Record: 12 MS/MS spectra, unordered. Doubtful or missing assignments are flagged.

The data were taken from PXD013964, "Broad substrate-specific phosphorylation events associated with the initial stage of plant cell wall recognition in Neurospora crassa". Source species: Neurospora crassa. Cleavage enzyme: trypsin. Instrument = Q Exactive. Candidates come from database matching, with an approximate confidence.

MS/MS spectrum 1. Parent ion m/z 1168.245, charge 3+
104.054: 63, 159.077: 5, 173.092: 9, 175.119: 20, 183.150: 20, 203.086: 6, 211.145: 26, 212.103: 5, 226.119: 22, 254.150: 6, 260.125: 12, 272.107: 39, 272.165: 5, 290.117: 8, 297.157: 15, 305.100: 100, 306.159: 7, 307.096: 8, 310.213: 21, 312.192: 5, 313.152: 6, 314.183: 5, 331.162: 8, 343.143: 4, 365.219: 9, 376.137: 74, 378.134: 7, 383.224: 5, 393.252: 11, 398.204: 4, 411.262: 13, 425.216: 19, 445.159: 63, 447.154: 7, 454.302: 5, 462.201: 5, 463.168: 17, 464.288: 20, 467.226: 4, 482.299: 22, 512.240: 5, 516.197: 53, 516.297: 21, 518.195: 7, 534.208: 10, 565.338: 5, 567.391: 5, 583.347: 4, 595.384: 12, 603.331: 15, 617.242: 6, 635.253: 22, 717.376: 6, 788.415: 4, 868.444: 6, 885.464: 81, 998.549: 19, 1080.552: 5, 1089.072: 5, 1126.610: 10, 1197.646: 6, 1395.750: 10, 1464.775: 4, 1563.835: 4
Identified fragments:
imm(M)	104.054
int AS	159.077
int AT	173.092
y1	175.119
int PI-28	183.150
int MA	203.086
int PI	211.145
int PQ	226.119
int SAT	260.125
int MAS-18	272.107
int MAS	290.117
int PQA	297.157
b2	305.100
y2	306.159
int PIV	310.213
int TPI	312.192
int ASAT	331.162
b3	376.137
int PTAQ	398.204
int TPIV	411.262
int PQAQ	425.216
b4-18	445.159
b4	463.168
int PANSP	467.226
int PIVTA	482.299
b5-18	516.197
y4	516.297
b5	534.208
int PIVTAL	595.384
y5	603.331
b6-18	617.242
b6	635.253
y6	717.376
y7	788.415
y8-17	868.444
y8	885.464
y9	998.549
y10	1126.610
y11	1197.646
y13	1395.750
y14-98	1464.775
y15-98	1563.835
Putative IDs:
1. (+42.01)-MMASATPIVTALPQAQSTVS(+79.97)PTAQLPANSPIMR: 0.95

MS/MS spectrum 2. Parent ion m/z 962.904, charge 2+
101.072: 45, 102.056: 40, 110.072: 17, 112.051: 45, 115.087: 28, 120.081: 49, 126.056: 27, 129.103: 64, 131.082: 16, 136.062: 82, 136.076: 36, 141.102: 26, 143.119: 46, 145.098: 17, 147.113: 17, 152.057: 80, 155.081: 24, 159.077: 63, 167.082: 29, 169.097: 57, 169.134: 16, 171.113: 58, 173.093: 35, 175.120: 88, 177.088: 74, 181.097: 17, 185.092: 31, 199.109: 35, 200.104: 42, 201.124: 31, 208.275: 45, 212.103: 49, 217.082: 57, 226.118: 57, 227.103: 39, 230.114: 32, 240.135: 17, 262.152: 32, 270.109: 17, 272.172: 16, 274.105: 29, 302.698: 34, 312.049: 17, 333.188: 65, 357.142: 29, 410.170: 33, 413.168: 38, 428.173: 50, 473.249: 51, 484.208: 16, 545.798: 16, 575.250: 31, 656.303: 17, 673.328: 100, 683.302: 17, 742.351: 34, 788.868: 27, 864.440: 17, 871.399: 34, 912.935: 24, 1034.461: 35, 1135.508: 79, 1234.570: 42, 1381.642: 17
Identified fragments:
imm(Q)	101.072
imm(E)	102.056
imm(F)	120.081
imm(Y)	136.076
y1	175.120
int GTA-18	212.103
b2	217.082
int GTA	230.114
y2	262.152
b3	274.105
y3	333.188
b4-18	357.142
b5-18	428.173
b6-18	575.250
y6-17	656.303
y6	673.328
y7-98	742.351
y8-98	871.399
y9-98	1034.461
y10-98	1135.508
y11-98	1234.570
y12-98	1381.642
Putative IDs:
1. SEGTAFVTYES(+79.97)PQDASR: 0.99

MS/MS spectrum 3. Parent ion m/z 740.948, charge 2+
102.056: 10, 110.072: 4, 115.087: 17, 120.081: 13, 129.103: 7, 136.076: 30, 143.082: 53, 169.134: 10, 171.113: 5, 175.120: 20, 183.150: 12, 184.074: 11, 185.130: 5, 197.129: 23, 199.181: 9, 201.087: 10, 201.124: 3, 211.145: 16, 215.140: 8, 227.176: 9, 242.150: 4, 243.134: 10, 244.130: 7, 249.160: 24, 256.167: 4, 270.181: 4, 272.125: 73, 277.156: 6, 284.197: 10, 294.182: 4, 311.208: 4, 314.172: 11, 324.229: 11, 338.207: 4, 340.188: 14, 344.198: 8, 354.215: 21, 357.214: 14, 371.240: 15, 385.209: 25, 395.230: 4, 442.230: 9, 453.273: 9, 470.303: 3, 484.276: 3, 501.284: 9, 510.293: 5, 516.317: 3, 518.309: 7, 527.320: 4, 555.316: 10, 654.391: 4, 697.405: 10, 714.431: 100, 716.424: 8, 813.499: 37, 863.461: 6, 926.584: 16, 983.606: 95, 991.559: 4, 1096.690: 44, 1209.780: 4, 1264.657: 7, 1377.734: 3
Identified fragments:
imm(E)	102.056
a2	115.087
imm(F)	120.081
b2	143.082
int VP-28	169.134
int LG	171.113
y1	175.120
int VP	197.129
int IL-28	199.181
int AE	201.087
int EI-28	215.140
int IL	227.176
int EI	243.134
a3	244.130
int GLV	270.181
b3	272.125
int ILG	284.197
int AEI	314.172
int PVF	344.198
y3-17	354.215
a4	357.214
y3	371.240
b4	385.209
y4-17	501.284
y4	518.309
a6	527.320
b6	555.316
y6-17	697.405
y6	714.431
y7	813.499
y8	926.584
y9	983.606
y10	1096.690
y11	1209.780
Putative IDs:
1. AAEILGLVPVFPVR: 0.99
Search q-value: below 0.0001

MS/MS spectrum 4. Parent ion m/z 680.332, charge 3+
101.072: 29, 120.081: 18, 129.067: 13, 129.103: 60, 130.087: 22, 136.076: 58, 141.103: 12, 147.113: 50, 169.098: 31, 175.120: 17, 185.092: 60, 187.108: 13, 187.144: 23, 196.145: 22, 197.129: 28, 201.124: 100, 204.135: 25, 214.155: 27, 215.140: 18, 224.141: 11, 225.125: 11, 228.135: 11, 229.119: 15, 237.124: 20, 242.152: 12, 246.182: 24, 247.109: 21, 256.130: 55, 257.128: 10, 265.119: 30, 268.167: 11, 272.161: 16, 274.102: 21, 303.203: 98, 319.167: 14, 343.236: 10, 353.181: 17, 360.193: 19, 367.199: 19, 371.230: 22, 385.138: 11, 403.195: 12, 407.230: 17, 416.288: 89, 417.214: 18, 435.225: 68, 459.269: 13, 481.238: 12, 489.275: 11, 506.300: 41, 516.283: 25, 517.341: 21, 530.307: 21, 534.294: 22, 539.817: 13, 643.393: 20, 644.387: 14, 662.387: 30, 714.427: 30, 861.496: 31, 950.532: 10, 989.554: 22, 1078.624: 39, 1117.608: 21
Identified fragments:
imm(Q)	101.072
y1-18	129.103
y1-17	130.087
imm(Y)	136.076
y1	147.113
y2-17	187.108
a2	201.124
y2	204.135
b2	229.119
y3	367.199
Putative IDs:
1. DIQSADVDEDTLKEIYGK: 0.60

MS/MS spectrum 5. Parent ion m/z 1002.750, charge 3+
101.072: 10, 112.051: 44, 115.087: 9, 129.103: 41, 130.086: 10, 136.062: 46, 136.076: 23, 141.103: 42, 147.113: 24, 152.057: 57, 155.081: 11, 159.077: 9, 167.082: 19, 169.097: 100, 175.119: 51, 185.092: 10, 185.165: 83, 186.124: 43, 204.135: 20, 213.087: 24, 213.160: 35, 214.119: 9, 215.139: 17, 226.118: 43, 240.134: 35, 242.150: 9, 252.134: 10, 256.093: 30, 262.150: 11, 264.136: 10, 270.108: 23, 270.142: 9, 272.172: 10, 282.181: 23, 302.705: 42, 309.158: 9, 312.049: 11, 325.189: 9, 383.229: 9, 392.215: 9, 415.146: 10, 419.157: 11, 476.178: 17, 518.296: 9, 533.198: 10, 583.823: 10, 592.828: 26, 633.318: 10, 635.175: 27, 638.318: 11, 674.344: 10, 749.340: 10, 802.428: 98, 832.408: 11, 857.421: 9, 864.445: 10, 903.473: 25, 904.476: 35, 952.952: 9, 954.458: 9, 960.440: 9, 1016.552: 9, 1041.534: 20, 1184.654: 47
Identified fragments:
y1-18	129.103
y1-17	130.086
y1	147.113
a2	185.165
b2	213.160
int APA	240.134
int TAP-18	252.134
int TAP	270.142
int PAL	282.181
y5-17(2+)	309.158
int PALT	383.229
int PDSD	415.146
y11-18(2+)	583.823
y11(2+)	592.828
y7	802.428
y8	903.473
y9	1016.552
y11	1184.654
Putative IDs:
1. LVPDSDS(+79.97)DS(+79.97)DSDADATAPALTPATEKEK: 0.05
2. LVPDS(+79.97)DS(+79.97)DSDSDADATAPALTPATEKEK: 0.05
3. LVPDS(+79.97)DSDS(+79.97)DSDADATAPALTPATEKEK: 0.05
4. LVPDSDS(+79.97)DSDSDADAT(+79.97)APALTPATEKEK: 0.05

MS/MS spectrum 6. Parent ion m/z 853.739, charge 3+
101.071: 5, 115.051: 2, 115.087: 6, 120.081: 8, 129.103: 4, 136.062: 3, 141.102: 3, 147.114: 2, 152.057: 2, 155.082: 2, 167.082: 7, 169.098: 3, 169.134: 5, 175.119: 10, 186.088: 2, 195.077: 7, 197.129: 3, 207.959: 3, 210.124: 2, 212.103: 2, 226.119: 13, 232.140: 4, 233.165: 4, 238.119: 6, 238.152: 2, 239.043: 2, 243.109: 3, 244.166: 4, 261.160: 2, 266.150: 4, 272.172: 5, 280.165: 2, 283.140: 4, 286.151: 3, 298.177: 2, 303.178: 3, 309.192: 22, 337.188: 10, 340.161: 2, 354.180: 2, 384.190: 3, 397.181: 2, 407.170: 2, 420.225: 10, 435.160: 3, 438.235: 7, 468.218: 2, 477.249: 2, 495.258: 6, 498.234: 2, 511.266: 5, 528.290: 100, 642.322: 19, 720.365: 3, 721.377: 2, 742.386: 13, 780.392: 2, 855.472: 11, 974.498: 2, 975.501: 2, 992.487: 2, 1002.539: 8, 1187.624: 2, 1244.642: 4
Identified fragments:
imm(Q)	101.071
int GG	115.051
imm(F)	120.081
int GP	155.082
int PV-28	169.134
y1	175.119
int QG	186.088
int PV	197.129
int GGP	212.103
int PQ	226.119
int FL-28	233.165
b3-98	238.119
b2	239.043
int QGG	243.109
int FL	261.160
int PVT-18	280.165
int GPQ	283.140
y2-17	286.151
int PVT	298.177
y2	303.178
b4-98	337.188
int GGPQ	340.161
int PQQ	354.180
int TGPQ	384.190
a4	407.170
b4	435.160
b5-98	438.235
int PQGGQ	468.218
b6-98	495.258
int PQTGGG	498.234
y4-17	511.266
y4	528.290
b8-98	720.365
y6	742.386
y7	855.472
b12-98	992.487
y8	1002.539
y10	1187.624
y11	1244.642
Putative IDs:
1. AS(+79.97)PVTGPQTGGGPQGGQFLVDPQQR: 0.98
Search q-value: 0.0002

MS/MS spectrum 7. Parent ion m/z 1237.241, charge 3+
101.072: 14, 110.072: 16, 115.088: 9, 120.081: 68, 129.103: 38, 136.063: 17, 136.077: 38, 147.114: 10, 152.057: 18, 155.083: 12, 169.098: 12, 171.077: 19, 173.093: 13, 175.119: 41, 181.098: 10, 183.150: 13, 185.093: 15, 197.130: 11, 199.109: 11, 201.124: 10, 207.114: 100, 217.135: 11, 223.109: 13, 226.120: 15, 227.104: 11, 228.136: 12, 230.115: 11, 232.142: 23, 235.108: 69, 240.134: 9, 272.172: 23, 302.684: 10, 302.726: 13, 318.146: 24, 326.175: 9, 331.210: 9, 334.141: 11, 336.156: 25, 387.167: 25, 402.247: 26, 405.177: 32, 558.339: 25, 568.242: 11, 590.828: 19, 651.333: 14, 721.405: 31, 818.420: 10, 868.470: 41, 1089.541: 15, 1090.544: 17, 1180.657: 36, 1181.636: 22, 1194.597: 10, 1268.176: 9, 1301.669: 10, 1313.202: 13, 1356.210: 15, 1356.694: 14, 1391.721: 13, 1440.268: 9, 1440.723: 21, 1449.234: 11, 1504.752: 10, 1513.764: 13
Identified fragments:
imm(F)	120.081
imm(Y)	136.077
int AT-18	155.083
int AT	173.093
y1	175.119
int PS	185.093
int PV	197.130
a2	207.114
int GVA	228.136
int ASA	230.115
y2	232.142
b2	235.108
b3-18	318.146
y3	331.210
b3	336.156
y4	402.247
b4-18	405.177
y6	558.339
b5-18	568.242
y11(2+)	590.828
y7	721.405
y8	868.470
y11	1180.657
y28-98(2+)	1356.210
y29-98(2+)	1391.721
y29(2+)	1440.723
y30-98(2+)	1449.234
y31-98(2+)	1513.764
Putative IDs:
1. SFTSYEDASAFAAGRPVASATSTSS(+79.97)PSKFYGVAVGR: 0.45
2. SFTSYEDAS(+79.97)AFAAGRPVASATSTSSPSKFYGVAVGR: 0.10
3. SFTSYEDASAFAAGRPVASATS(+79.97)TSSPSKFYGVAVGR: 0.10
4. SFTSYEDASAFAAGRPVAS(+79.97)ATSTSSPSKFYGVAVGR: 0.10

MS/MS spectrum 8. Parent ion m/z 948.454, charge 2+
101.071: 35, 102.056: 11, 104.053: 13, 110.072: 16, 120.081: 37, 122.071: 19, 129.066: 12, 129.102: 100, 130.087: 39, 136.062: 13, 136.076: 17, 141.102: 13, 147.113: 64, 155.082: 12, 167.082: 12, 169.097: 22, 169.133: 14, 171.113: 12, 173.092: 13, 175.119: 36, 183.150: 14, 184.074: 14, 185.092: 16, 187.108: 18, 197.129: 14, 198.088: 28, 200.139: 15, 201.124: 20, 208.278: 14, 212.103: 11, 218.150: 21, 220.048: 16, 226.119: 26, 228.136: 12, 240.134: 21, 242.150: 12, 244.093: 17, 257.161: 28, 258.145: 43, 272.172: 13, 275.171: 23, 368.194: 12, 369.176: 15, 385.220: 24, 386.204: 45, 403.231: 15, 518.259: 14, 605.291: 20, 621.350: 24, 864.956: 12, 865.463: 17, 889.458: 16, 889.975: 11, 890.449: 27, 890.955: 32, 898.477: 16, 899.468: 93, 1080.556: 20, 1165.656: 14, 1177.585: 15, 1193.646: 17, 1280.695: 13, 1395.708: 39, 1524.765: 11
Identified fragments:
imm(Q)	101.071
imm(F)	120.081
int AG	129.066
y1-18	129.102
y1-17	130.087
y1	147.113
int GP	155.082
b3-98	198.088
int LS	201.124
int GGP	212.103
int QL	242.150
int DQ	244.093
y2-18	257.161
y2-17	258.145
y2	275.171
y3-18	385.220
y3-17	386.204
y3	403.231
y4	518.259
y5	605.291
b7-98	621.350
y16(2+)	864.956
b9-98	865.463
parent-98(2+)	899.468
b11-98	1080.556
y10	1177.585
b12-98	1193.646
b14-98	1395.708
Putative IDs:
1. S(+79.97)AGGPLRPFSQLSDQQK: 0.99
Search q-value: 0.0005

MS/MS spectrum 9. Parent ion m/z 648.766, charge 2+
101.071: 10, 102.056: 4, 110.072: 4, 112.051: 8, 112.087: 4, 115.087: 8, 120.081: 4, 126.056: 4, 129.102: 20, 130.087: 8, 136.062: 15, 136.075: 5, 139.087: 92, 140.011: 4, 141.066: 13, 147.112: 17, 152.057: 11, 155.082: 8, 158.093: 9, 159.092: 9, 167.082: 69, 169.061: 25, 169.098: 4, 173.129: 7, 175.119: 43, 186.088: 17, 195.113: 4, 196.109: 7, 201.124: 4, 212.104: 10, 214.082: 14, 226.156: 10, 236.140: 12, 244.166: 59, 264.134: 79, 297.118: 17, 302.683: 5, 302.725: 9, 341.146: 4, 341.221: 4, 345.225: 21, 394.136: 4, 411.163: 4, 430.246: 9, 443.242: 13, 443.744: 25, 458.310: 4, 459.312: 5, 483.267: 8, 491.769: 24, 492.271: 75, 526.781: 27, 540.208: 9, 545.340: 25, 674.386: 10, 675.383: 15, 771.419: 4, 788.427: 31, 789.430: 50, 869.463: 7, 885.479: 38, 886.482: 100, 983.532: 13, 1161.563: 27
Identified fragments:
imm(Q)	101.071
imm(E)	102.056
y1-18	129.102
y1-17	130.087
y1	147.112
imm(W)	159.092
b2-98	169.061
y2-18	226.156
y2	244.166
b3-98	297.118
b4-98	411.163
y3	430.246
b5-98	540.208
Putative IDs:
1. (+42.01)-S(+79.97)GQNESAAWPK: 0.85
2. (+42.01)-SGQNES(+79.97)AAWPK: 0.05
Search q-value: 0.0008

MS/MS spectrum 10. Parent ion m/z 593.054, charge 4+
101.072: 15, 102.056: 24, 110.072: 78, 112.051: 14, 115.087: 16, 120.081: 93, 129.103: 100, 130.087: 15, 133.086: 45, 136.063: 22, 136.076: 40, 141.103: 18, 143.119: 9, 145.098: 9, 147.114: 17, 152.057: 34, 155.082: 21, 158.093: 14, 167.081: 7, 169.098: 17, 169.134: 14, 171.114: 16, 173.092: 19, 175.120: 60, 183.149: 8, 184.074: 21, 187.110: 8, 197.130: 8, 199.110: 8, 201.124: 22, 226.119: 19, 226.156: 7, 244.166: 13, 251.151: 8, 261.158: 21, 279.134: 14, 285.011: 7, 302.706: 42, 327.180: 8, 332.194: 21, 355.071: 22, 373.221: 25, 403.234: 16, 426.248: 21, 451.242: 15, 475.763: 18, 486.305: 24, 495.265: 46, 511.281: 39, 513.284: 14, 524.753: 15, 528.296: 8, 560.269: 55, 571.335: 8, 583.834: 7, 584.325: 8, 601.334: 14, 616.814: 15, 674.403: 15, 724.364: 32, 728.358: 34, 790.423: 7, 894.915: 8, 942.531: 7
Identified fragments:
y1-18	129.103
y1-17	130.087
imm(Y)	136.076
y1	147.114
y2	261.158
y3	332.194
y4	403.234
b11-98(2+)	475.763
b12-98(2+)	511.281
b11(2+)	524.753
b12(2+)	560.269
b13(2+)	616.814
y7	724.364
Putative IDs:
1. S(+79.97)RSKGPGGGLAAIATAGLGTYAANK: 0.70
2. SRS(+79.97)KGPGGGLAAIATAGLGTYAANK: 0.20

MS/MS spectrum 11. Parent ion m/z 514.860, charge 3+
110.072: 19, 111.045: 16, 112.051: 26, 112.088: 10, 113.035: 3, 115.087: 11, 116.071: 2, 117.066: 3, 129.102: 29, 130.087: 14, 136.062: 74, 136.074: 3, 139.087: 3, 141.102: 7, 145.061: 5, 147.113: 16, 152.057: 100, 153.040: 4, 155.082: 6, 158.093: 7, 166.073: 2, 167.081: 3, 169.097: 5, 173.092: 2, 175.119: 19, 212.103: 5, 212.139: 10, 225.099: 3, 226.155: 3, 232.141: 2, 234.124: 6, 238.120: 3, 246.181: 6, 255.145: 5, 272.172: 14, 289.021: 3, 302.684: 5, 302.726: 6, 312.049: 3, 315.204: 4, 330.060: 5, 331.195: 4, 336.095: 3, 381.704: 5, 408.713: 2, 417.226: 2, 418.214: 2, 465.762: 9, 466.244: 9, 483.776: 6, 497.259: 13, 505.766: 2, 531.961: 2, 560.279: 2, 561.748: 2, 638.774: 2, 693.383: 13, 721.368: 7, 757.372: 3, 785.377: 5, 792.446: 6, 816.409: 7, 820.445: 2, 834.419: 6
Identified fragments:
imm(H)	110.072
imm(R-17)	112.088
a2	117.066
b2	145.061
y1-17	158.093
y1	175.119
y2	232.141
y6-64	560.279
Putative IDs:
1. SGNGS(+79.97)PSHDM(+15.99)ASSGR: 0.30
2. SGNGSPSHDM(+15.99)AS(+79.97)SGR: 0.15
3. SGNGSPSHDM(+15.99)ASS(+79.97)GR: 0.05
4. SGNGSPS(+79.97)HDM(+15.99)ASSGR: 0.05

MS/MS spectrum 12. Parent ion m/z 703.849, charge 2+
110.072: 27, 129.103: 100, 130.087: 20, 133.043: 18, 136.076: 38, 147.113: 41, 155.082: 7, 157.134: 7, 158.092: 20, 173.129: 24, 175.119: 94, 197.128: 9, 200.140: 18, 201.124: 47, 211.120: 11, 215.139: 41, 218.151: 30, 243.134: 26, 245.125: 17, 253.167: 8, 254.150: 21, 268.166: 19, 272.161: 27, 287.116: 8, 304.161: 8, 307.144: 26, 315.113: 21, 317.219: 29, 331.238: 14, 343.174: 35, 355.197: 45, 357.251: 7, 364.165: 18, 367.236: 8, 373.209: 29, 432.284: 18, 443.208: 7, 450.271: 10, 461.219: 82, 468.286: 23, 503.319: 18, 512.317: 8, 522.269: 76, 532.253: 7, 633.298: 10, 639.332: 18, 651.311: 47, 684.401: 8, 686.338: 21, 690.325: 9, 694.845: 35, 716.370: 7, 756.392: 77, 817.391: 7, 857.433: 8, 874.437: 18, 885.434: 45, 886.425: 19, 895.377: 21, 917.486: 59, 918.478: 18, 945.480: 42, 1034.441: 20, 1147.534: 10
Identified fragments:
imm(Y)	136.076
y1-17	158.092
y1	175.119
a2	215.139
b2	243.134
y2-17	245.125
b4	512.317
y4	522.269
y5-18	633.298
y10(2+)	639.332
y5	651.311
parent-18(2+)	694.845
b6	756.392
a7	857.433
b7	885.434
y7	895.377
y9-17	1147.534
Putative IDs:
1. EIIREDEPYSR: 0.99
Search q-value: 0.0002